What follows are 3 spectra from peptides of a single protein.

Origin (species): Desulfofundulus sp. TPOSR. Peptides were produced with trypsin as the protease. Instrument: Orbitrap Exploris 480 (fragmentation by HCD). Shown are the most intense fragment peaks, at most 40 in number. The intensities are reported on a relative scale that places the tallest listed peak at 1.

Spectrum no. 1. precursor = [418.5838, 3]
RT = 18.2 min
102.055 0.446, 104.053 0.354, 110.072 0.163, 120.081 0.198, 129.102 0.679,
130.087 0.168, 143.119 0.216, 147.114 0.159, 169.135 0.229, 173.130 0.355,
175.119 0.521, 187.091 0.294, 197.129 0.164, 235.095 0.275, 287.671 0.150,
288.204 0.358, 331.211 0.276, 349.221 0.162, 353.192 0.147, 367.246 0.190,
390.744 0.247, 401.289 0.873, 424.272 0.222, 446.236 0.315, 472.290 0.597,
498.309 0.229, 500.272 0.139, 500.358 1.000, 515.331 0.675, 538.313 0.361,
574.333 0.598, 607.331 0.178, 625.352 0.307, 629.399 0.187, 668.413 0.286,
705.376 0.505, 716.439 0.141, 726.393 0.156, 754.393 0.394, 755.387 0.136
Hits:
  RPLGNSEVLLR (99%)
Fragment ions: {"imm E": 102.055, "y(1)": 175.119, "y(2)": 288.204, "b(3)": 367.246, "y(3)": 401.289, "b(4)": 424.272, "y(4)": 500.358, "b(5)": 538.313, "b(6)-H2O": 607.331, "b(6)": 625.352, "y(5)": 629.399, "y(6)": 716.439, "a(7)": 726.393, "b(7)": 754.393}

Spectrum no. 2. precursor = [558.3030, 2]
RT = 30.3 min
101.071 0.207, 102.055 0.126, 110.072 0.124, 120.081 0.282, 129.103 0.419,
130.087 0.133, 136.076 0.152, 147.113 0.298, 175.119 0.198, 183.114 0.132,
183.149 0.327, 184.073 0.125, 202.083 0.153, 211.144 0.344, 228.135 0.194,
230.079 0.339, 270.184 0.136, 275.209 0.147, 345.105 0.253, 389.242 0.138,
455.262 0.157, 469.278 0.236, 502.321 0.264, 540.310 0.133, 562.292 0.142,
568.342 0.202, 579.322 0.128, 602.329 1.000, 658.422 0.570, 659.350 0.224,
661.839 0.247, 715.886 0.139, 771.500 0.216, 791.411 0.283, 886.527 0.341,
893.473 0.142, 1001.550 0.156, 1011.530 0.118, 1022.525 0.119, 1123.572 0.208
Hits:
  NDDLGVLLEK (99%)
Fragment ions: {"imm E": 102.055, "y(1)-H2O": 129.103, "y(1)-NH3": 130.087, "y(1)": 147.113, "a(2)": 202.083, "b(2)": 230.079, "int. LGV": 270.184, "b(3)": 345.105, "y(3)": 389.242, "y(4)": 502.321, "y(6)": 658.422, "y(7)": 771.500, "y(8)": 886.527, "y(9)": 1001.550}
Probably co-isolated: LAGGVAVIQVGAATETEMKEKK, charge 4, m/z 558.31; its peaks: y(2) 275.209, b(6) 469.278, y(7) 893.473, y(8) 1022.525, y(9) 1123.572

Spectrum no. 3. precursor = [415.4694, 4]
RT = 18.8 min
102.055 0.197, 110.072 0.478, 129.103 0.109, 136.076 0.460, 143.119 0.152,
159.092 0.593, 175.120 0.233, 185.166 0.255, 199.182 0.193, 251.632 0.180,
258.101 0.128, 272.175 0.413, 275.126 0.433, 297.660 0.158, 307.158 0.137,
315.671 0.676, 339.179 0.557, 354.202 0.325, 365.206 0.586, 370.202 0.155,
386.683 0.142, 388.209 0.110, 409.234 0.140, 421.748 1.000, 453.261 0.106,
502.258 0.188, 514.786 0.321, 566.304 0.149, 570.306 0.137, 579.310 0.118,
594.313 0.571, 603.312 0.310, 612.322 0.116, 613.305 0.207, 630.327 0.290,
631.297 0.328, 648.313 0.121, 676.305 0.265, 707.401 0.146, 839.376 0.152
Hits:
  HHLNEWIVPSRDR (99%)
Fragment ions: {"imm E": 102.055, "imm H": 110.072, "imm W": 159.092, "y(1)": 175.120, "b(4)++": 251.632, "b(2)": 275.126, "y(5)-NH3++": 307.158, "y(5)++": 315.671, "y(6)++": 365.206, "b(3)-H2O": 370.202, "b(3)": 388.209, "y(7)++": 421.748, "b(4)": 502.258, "y(8)++": 514.786, "y(9)-H2O++": 570.306, "y(9)++": 579.310, "y(5)-H2O": 612.322, "y(5)-NH3": 613.305, "b(5)": 631.297}

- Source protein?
  Multimeric flavodoxin WrbA (SAMN02745219_00671, A0A1M6CGB7, Desulfofundulus thermosubterraneus).

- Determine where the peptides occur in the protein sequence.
  RPLGNSEVLLR (12-22), NDDLGVLLEK (64-73), HHLNEWIVPSRDR (253-265).

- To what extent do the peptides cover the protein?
  Of 282 residues, they cover 34 (12%).